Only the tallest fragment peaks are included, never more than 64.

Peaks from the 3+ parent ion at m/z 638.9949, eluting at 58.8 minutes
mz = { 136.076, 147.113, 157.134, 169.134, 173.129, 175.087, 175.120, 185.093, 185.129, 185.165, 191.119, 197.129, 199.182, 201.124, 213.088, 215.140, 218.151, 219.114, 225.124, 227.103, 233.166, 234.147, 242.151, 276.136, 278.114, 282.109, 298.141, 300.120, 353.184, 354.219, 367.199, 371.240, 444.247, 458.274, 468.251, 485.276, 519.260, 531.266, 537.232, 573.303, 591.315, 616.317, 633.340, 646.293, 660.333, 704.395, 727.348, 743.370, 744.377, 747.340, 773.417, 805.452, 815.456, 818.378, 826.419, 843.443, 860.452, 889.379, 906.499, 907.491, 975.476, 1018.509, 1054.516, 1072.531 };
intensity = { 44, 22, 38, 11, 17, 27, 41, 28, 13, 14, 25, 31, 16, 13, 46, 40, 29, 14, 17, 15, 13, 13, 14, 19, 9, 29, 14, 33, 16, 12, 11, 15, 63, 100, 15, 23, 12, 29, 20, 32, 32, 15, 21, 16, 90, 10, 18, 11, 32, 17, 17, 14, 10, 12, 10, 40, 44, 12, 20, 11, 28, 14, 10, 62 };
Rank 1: KIENMQVPDSISDSPVR
Estimated confidence: 99%
Next best: -
PTMs: none
Elemental formula: C80H135N23O29S
Theoretical neutral mass: 1913.9517 Da
Intensity explained: 43%
Bonds covered: 12 of 16
Protein: Large ribosomal subunit protein uL4 (rplD, Q1Q137)
Residues: 12-28
Species: Kuenenia stuttgartiensis
Precursor neutral mass: 1913.963 Da
Residues the ladder does not order: K1-N4, P15-V16
Interpreted peaks: y1 (175.120); int PDS-H2O (282.109); int PDS (300.120); y3-NH3 (354.219); y3 (371.240); y4 (458.274); b4-NH3 (468.251); b4 (485.276); b9-H2O²⁺ (519.260); y5 (573.303); b5 (616.317); y6 (660.333); b6-NH3 (727.348); b6 (744.377); y7 (773.417); b7-NH3 (826.419); b7 (843.443); y8 (860.452); y9 (975.476); y10-H2O (1054.516); y10 (1072.531)

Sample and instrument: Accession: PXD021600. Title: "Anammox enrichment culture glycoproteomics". Organisms in this study: Candidatus Kuenenia stuttgartensis and Candidatus Brocadia sapporoensis. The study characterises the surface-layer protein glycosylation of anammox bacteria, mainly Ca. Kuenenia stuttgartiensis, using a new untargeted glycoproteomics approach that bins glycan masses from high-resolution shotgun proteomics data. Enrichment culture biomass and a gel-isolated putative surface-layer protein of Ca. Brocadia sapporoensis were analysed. The proteins were cleaved with trypsin. Instrument = Q Exactive; fragmentation = HCD.